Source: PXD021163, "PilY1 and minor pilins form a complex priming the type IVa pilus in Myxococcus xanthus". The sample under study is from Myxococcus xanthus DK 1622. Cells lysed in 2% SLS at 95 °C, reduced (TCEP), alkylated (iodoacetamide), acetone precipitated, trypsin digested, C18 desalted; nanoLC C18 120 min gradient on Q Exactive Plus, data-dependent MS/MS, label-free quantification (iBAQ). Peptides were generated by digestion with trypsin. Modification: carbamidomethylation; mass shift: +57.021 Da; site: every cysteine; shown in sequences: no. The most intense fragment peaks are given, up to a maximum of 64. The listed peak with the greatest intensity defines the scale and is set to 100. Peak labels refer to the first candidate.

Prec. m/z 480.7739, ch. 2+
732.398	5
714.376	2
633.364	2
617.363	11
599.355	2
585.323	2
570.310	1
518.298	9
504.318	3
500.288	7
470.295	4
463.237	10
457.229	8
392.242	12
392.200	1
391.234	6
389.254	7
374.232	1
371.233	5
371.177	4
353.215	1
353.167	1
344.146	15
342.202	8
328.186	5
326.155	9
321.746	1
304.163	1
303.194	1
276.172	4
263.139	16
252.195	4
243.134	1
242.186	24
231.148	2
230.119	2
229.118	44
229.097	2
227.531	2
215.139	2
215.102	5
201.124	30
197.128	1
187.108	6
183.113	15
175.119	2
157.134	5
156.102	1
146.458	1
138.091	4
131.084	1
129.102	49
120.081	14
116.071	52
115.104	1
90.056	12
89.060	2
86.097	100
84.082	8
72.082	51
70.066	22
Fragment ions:
| m/z | ion |
|---|---|
| 116.071 | y1 |
| 263.139 | y2 |
| 391.234 | y3 |
| 504.318 | y4 |
| 633.364 | y5 |
| 229.118 | b2 |
| 328.186 | b3 |
| 457.229 | b4 |
| 570.310 | b5 |
| 201.124 | a2 |
| 187.108 | DV-28 internal |
| 215.102 | DV internal |
| 215.139 | EL-28 internal |
| 242.186 | LK internal |
| 243.134 | EL internal |
| 276.172 | KF internal |
| 342.202 | VEL internal |
| 344.146 | DVE internal |
| 389.254 | LKF internal |
| 470.295 | VELK internal |
| 518.298 | ELKF internal |
| 70.066 | imm(P) |
| 72.082 | imm(V) |
| 84.082 | imm(K-17) |
| 86.097 | imm(L/I) |
| 120.081 | imm(F) |
Leading candidate: LDVELKFP [99%]
Formula: C46H73N9O13
Error: +0.5 ppm
Explained intensity: 71%
Taxon: Myxococcus xanthus
Observed mass: 959.533 Da